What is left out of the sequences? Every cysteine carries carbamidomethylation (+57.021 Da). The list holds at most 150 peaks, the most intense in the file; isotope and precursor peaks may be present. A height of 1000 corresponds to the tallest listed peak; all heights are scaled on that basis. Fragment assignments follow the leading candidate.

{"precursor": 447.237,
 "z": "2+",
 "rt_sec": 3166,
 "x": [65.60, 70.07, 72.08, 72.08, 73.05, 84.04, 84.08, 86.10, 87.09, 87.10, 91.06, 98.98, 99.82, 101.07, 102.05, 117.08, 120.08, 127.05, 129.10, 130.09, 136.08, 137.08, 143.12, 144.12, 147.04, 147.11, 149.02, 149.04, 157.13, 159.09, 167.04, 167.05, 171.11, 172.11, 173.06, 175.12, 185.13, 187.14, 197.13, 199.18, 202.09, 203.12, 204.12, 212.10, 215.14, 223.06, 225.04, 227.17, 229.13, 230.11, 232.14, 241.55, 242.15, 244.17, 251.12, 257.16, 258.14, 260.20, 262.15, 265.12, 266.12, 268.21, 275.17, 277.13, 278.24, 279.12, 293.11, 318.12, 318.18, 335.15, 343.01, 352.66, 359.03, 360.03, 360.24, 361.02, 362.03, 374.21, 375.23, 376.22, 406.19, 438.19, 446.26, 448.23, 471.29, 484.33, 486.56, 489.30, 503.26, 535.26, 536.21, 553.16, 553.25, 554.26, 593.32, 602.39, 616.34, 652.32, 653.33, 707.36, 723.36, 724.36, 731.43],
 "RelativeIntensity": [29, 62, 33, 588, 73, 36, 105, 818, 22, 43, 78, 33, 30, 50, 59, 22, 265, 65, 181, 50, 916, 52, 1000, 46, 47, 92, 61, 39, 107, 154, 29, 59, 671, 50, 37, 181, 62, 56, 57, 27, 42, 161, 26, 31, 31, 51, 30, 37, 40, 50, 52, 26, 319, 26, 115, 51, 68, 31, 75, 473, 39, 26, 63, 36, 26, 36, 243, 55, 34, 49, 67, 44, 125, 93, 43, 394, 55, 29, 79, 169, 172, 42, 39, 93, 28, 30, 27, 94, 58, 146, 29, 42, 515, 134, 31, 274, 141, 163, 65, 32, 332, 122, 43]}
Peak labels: 175.12 -> y1 +R, 335.15 -> y2 +C, 406.19 -> y3 +A, 553.25 -> y4 +F, 277.13 -> y4++, 652.32 -> y5 +V, 723.36 -> y6 +A, 171.11 -> b2 +AV, 242.15 -> b3 +A, 318.12 -> y2-NH3, 143.12 -> a2, 318.18 -> AVF internal, 72.08 -> imm(V), 120.08 -> imm(F), 144.12 -> a2 13C, 172.11 -> b2 13C, 554.26 -> y4 13C, 653.33 -> y5 13C, 724.36 -> y6 13C
What it could be:
* AVAVFACR [99%]
Modifications: only the fixed ones; Theoretical neutral mass: 892.4589 Da; Matched intensity: 38%; Protein match: DNA topoisomerase 4 subunit A (parC, A0ABN3ZB44); Location: 746-753; Protein's organism: Bacillus atrophaeus
Further peaks fit a co-eluting peptide: YELLTQK [z=2] - 147.11 -> y1, 275.17 -> y2, 293.11 -> b2, 376.22 -> y3, 489.30 -> y4, 602.39 -> y5, 731.43 -> y6

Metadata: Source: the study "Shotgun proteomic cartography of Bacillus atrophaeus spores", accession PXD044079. The sample originates from Bacillus atrophaeus ATCC 9372. The sample: strain: ATCC 9372; material: spores; extract: SDS-PAGE single band, trypsin digest. Proteins were subjected to digestion with trypsin. Run on Q Exactive HF.